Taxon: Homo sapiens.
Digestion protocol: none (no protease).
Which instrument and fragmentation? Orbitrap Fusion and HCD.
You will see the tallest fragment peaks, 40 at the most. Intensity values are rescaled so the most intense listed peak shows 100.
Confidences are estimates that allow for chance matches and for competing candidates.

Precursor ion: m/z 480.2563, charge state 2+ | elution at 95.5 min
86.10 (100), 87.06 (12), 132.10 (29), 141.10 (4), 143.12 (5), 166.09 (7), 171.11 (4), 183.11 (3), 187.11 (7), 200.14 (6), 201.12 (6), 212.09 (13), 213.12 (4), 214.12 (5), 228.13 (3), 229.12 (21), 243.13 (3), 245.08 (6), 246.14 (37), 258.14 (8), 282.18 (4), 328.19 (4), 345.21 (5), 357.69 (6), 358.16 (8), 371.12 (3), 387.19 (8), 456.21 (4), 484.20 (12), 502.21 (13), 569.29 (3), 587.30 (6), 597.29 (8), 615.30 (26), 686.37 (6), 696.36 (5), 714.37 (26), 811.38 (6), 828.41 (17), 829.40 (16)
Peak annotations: 132.10 y1 +I | 246.14 y2 +N | 345.21 y3 +V | 258.14 b3 +SGI | 387.19 b4 +E | 502.21 b5 +D | 615.30 b6 +L | 714.37 b7 +V | 828.41 b8 +N | 228.13 y2-H2O | 229.12 y2-NH3 | 328.19 y3-NH3 | 484.20 b5-H2O | 597.29 b6-H2O | 696.36 b7-H2O | 811.38 b8-NH3 | 587.30 a6 | 686.37 a7 | 143.12 internal GI-CO | 171.11 internal GI | 214.12 internal VN | 243.13 internal IE | 245.08 internal ED | 358.16 internal IED | 86.10 imm(L/I) | 87.06 imm(N)
Proposed peptides:
#1 SGIEDLVNI	0.98
Intensity explained: 82%
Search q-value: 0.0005
Protein match: E3 ubiquitin-protein transferase MAEA (MAEA, Q7L5Y9)
Position in protein: 149-157
Organism: Homo sapiens
Measured neutral mass: 958.498 Da